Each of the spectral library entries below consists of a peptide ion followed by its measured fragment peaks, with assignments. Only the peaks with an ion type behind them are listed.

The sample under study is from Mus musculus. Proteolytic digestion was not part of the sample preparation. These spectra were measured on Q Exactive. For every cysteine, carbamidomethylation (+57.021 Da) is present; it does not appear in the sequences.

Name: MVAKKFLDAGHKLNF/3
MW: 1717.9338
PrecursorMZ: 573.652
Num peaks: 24
104.0533 22 M immonium
110.0714 10 H immonium
120.0809 50 F immonium
166.0858 14 y1
200.1387 13 int AK
203.1207 72 a2
228.1336 7 int LN
231.1152 17 b2
280.1284 6 y2
521.3085 7 y4
658.3687 10 y5
715.3860 12 y6
786.4271 23 y7
901.4527 10 y8
1289.7126 15 y11
1326.7322 10 b12
1417.7920 8 y12
1439.8069 13 b13
1471.7948 16 y13-NH3
1488.8259 58 y13
1536.8353 6 b14-NH3
1553.8674 11 b14
1587.8993 24 y14
1718.9314 100 precursor
Probability correct: 99%

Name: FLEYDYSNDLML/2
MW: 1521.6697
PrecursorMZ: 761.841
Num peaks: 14
102.0553 12 E immonium
104.0531 92 M immonium
120.0811 100 F immonium
132.1018 25 y1
136.0756 69 Y immonium
233.1645 33 a2
261.1598 24 b2
263.1412 43 y2
317.1094 19 int SND
390.2014 15 b3
480.1725 8 int DYSN
668.2843 20 b5
831.3596 13 b6
1147.4541 43 b9
Probability correct: 99%

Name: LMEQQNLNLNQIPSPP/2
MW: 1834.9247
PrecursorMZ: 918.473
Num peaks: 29
101.0705 3 Q immonium
102.0555 2 E immonium
104.0532 2 M immonium
116.0707 4 y1
157.0969 2 int PS-CO
185.0918 5 int PS
200.1391 2 int NL-CO
213.1229 100 y2
217.1354 1 a2
228.1337 5 int NL
242.1496 1 int QI
258.1086 2 int EQ
300.1554 4 y3
341.2176 1 int LNL
356.1936 2 int QNL
379.1981 2 y4-H2O
397.2079 25 y4
485.2103 2 b4-NH3
510.2925 2 y5
727.3130 2 b6-NH3
857.4171 5 b7
954.4352 2 b8-NH3
971.4585 3 b8
1067.5164 3 b9-NH3
1084.5432 5 b9
1308.6329 1 b11-H2O
1326.6561 4 b11
1422.7026 4 b12-NH3
1439.7279 8 b12
Probability correct: 99%